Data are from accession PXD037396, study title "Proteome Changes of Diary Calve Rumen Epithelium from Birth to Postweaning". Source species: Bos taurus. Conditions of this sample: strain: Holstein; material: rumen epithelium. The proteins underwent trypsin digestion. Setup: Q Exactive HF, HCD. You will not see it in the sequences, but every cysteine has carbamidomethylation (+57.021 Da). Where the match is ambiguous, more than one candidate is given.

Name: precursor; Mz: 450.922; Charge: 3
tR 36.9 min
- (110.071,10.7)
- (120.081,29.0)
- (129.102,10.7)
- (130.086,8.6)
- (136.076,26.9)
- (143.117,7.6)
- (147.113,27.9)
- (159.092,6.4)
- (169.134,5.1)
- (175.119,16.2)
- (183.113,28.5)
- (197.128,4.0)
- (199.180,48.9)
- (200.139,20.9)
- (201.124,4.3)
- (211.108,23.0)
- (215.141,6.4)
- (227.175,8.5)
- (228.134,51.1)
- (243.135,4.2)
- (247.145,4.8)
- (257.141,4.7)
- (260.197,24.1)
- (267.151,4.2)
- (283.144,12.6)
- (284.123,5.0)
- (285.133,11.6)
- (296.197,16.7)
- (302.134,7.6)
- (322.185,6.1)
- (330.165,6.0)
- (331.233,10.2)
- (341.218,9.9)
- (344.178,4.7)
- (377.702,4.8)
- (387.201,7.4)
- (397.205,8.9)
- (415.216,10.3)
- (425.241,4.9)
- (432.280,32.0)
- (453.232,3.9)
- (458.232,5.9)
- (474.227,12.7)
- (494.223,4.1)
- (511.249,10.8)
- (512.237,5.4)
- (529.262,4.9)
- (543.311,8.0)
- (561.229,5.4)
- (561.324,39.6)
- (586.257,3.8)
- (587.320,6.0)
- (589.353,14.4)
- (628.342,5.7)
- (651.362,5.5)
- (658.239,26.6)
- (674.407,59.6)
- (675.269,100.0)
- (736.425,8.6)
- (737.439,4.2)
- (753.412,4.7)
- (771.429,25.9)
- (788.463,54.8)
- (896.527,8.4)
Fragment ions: 175.12: y1 | 387.20: y3 | 474.23: y4 | 587.32: y5 | 896.53: y8 | 651.36: b6 | 143.12: a2 | 110.07: imm H | 120.08: imm F
Top candidate: GIFHPVIISPDR (strong, 90%)
Intensity explained: 11%
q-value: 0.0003
Residues the ladder does not order: G1-H4, P5-V6, P10-D11